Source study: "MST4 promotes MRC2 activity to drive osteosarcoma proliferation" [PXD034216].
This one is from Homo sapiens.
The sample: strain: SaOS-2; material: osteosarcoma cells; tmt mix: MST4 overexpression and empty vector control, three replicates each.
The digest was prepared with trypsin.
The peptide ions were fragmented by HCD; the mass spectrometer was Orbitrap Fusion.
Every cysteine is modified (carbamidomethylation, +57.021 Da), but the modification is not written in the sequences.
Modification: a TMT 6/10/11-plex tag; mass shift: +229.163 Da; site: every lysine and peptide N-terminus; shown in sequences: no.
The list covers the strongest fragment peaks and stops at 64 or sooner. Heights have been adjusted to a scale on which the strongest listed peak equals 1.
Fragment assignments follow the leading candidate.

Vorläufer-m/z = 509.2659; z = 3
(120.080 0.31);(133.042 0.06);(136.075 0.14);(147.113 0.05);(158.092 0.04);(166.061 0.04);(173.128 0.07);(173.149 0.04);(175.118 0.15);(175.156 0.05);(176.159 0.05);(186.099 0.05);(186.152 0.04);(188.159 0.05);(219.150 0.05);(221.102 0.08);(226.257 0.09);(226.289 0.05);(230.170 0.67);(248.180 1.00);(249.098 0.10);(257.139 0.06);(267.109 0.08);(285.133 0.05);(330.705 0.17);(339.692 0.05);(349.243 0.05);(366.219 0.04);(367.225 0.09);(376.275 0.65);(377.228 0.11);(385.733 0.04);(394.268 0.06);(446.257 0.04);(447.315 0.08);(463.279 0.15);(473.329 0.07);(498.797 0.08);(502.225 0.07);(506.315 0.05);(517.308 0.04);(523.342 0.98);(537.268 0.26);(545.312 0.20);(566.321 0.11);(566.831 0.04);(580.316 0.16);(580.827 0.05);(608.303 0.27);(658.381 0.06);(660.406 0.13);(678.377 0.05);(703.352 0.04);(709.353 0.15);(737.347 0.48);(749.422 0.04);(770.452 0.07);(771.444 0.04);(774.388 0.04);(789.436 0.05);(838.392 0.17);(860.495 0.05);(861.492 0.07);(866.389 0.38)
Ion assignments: 120.080 -> Imm-F; 133.042 -> Imm-C(cam); 230.170 -> intact tag; 249.098 -> internal EH-H2O; 257.139 -> internal HF-CO; 267.109 -> internal EH; 285.133 -> internal HF; 330.705 -> y3++; 349.243 -> a1; 376.275 -> y1; 502.225 -> b6++; 506.315 -> y2-NH3; 523.342 -> y2; 537.268 -> b2; 580.316 -> a3; 608.303 -> b3; 660.406 -> y3; 709.353 -> a4; 737.347 -> b4; 838.392 -> a5; 866.389 -> b5
Leading candidate: FCAEEHFK, 99%
Modifications: only the fixed ones; Monoisotopic mass: 1524.7801 Da; Precursor error: -2.8 ppm; Protein match: Zinc finger ZZ-type and EF-hand domain-containing protein 1 (ZZEF1, O43149); Species: Homo sapiens; Order not fixed by the main ion series: F1-C2